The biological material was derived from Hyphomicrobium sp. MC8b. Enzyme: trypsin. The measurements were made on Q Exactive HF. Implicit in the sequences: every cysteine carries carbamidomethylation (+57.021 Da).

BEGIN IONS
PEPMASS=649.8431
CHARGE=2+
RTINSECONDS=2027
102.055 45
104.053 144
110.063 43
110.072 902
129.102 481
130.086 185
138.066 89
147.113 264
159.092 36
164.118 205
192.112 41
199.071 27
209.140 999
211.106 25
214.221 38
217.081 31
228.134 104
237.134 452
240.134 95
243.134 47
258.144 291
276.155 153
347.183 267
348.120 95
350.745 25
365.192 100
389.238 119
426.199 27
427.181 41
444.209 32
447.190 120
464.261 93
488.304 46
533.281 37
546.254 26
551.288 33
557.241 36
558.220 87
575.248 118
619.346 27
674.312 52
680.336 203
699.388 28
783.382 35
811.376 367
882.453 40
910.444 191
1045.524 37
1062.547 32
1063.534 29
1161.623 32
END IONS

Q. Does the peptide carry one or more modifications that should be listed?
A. No.

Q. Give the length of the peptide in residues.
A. Number of residues: 11.

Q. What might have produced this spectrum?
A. HVQVSEMVIEK
Confidence in the match: 0.99

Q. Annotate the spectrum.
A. 102.055 (E immonium), 104.053 (M immonium), 110.072 (H immonium), 129.102 (y1-H2O), 130.086 (y1-NH3), 147.113 (y1), 199.071 (int. SE-H2O), 209.140 (a2), 217.081 (int. SE), 228.134 (int. VQ), 237.134 (b2), 243.134 (int. IE), 258.144 (y2-H2O), 276.155 (y2), 347.183 (b3-H2O), 348.120 (int. SEM), 365.192 (b3), 389.238 (y3), 444.209 (int. QVSE), 447.190 (int. VSEM), 464.261 (b4), 488.304 (y4), 533.281 (b5-H2O), 551.288 (b5), 619.346 (y5), 680.336 (b6), 783.382 (a7), 811.376 (b7), 882.453 (a8), 910.444 (b8), 1045.524 (y9-NH3), 1062.547 (y9), 1161.623 (y10)

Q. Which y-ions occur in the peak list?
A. y1, y2, y3, y4, y5, y9 and y10.

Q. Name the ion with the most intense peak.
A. The peak at m/z 209.140 is a2: the first 2 residues (HV), charge 1+, minus CO.

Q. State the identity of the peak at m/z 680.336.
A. m/z 680.336 is labelled b6, which refers to the first 6 residues (HVQVSE), charge 1+.